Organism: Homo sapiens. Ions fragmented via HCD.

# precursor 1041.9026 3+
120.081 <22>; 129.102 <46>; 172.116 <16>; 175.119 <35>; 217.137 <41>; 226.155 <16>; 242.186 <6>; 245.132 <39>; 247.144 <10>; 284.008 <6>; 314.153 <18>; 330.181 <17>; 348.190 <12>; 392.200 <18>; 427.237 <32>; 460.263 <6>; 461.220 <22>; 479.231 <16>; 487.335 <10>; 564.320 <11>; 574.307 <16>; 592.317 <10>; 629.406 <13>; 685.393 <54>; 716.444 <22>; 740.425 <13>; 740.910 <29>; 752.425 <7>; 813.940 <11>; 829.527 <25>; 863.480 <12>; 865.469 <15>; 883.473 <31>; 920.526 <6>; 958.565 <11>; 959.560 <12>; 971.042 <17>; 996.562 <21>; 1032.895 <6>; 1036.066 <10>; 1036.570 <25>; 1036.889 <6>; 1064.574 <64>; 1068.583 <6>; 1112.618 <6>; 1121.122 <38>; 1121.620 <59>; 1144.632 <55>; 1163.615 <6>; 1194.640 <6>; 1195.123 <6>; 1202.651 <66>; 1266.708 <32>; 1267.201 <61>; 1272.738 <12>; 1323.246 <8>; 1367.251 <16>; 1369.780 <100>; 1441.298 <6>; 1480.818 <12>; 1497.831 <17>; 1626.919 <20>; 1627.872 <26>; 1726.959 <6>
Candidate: MLFSLKYLGMTLVEQPKGEELSAAAIKR
Conf.: high
Alternative assignments: none
Mods: none
Elemental formula: C141H235N35O40S2
Error: -0.4 ppm
Intensity explained: 80%
Protein: Low density lipoprotein receptor adapter protein 1 (LDLRAP1, Q5SW96)
Residues: 46-73
Stretches of unproven order: M1-L2, M10-L12, G18-E19, A25-K27
Assignments:
120.081: imm F
175.119: y1
217.137: a2
226.155: int(PK)
242.186: int(LK)
245.132: b2
330.181: int(LFS-H2O)
348.190: int(LFS)
392.200: b3
461.220: b4-H2O
479.231: b4
487.335: y4
564.320: a5
574.307: b5-H2O
592.317: b5
629.406: y6
685.393: y13^2
716.444: y7
740.425: y14-H2O^2
740.910: b13-NH3^2
813.940: b14^2
829.527: y8
863.480: y16^2
865.469: b7-H2O
883.473: b7
958.565: y9
959.560: y9 isotope
996.562: b8
1036.066: y19^2
1036.570: b9-NH3
1064.574: y20^2
1112.618: y21-NH3^2
1121.122: y21^2
1121.620: y21^2 isotope
1144.632: y11
1202.651: y22^2
1266.708: y23^2
1267.201: y23^2 isotope
1272.738: y12
1323.246: y24^2
1369.780: y13
1480.818: b13-NH3
1497.831: b13